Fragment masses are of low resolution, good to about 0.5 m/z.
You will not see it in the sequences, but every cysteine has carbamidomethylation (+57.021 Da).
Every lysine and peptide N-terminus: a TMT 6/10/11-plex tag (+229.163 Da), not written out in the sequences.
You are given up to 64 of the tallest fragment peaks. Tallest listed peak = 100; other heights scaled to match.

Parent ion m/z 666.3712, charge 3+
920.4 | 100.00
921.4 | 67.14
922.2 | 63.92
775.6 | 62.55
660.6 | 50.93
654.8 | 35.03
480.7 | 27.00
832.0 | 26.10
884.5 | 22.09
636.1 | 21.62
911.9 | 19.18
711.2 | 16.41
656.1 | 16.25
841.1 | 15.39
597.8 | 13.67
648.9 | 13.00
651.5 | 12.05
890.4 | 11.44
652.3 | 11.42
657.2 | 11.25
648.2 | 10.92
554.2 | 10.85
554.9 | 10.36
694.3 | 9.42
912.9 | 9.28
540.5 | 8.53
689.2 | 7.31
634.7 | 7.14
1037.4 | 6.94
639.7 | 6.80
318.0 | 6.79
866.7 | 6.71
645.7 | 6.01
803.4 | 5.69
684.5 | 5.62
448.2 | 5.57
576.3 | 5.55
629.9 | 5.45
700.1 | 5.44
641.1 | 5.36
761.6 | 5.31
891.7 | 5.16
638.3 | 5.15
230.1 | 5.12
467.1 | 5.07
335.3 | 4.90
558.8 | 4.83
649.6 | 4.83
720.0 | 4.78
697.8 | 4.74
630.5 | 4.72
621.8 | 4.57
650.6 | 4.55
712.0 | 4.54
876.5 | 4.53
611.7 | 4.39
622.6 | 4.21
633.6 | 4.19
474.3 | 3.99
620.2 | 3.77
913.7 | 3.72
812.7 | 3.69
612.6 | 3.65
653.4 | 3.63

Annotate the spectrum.
335.3 y2 +CR; 448.2 y3 +I; 576.3 y4 +Q; 803.4 y6 +NL; 890.4 y7 +S; 1037.4 y8 +F; 812.7 y11^2 +KTQ; 841.1 y12^2 +G; 480.7 b5^2; 554.2 b6^2 +F; 597.8 b7^2 +S; 654.8 b8^2 +N; 775.6 b10^2 +LQ; 911.9 b12^2 +IC; 832.0 b11^2 or y12-18^2; 660.6 prec-18^3

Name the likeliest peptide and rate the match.
  SGKTQFSNLQICR (confidence 0.99)

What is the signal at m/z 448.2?
mz=448.2; ion=y3; description=the last 3 residues (ICR), charge 1+

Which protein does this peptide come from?
Eukaryotic translation initiation factor 3 subunit B (PRT1, P06103), residues 460 to 472.

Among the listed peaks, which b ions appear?
b5, b6, b7, b8, b10 and b12.

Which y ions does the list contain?
y2, y3, y4, y6, y7, y8, y11 and y12.